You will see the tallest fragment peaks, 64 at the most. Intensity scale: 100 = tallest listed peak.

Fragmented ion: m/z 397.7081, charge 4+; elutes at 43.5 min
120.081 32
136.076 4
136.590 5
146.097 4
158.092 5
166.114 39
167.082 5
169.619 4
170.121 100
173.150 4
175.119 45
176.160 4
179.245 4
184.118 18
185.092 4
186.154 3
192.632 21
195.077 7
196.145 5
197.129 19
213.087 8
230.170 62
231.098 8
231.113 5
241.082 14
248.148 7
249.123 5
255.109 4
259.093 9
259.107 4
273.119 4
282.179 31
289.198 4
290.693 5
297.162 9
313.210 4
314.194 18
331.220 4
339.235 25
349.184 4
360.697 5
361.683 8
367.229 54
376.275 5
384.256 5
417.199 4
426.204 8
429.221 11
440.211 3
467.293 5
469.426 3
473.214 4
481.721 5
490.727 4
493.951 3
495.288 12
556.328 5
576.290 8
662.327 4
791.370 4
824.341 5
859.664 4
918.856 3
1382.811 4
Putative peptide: [TMT6plex]-HQIEEEFDRR [secure, 99%]
Mods: a TMT 6/10/11-plex tag on the N-terminus | Elemental formula: C65[13C]4H107N20[15N]O22 | Calculated mass: 1586.8004 Da | Error: +1.8 ppm | Intensity explained: 57% | Backbone bonds with an ion: 8 of 9 | Precursor neutral mass: 1586.803 Da | Order not shown by the fragments: F7-D8
Marked peaks:
120.081  imm. F
158.092  y1-NH3
166.114  y2++
175.119  y1
184.118  b1++
230.170  intact tag
231.098  int. EE-CO
241.082  int. EE-H2O
248.148  b2++
259.093  int. EE
297.162  y4++
313.210  y2-H2O
314.194  y2-NH3
331.220  y2
339.235  a1
360.697  b4-NH3++
361.683  y5++
367.229  b1
417.199  y6-H2O++
426.204  y6++
429.221  y3-NH3
467.293  a2
481.721  y7-H2O++
490.727  y7++
495.288  b2
576.290  y4-NH3

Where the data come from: Source species: Mus musculus. Experimental condition: material: spinal cord, Triton X-100 insoluble fraction; extract: 0.5% Triton X-100 insoluble fraction. The digestion used trypsin. The data come from Orbitrap Fusion Lumos.